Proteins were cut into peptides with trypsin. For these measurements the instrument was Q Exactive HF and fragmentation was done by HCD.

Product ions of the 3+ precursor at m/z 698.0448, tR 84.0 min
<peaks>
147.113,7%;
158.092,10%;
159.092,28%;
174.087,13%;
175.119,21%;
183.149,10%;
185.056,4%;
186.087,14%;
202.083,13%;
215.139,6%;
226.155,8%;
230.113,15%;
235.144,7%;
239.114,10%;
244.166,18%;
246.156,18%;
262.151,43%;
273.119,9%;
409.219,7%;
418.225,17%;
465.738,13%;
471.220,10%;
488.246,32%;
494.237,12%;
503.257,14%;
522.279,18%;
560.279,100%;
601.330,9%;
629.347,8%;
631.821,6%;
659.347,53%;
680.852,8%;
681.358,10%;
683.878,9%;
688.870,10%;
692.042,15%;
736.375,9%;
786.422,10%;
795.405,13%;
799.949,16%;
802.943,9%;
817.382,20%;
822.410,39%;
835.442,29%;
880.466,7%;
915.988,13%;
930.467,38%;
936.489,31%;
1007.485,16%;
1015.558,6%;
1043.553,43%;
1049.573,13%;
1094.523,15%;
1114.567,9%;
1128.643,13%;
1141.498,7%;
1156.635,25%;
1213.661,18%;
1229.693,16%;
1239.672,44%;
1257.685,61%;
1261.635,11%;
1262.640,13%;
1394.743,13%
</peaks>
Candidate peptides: unidentified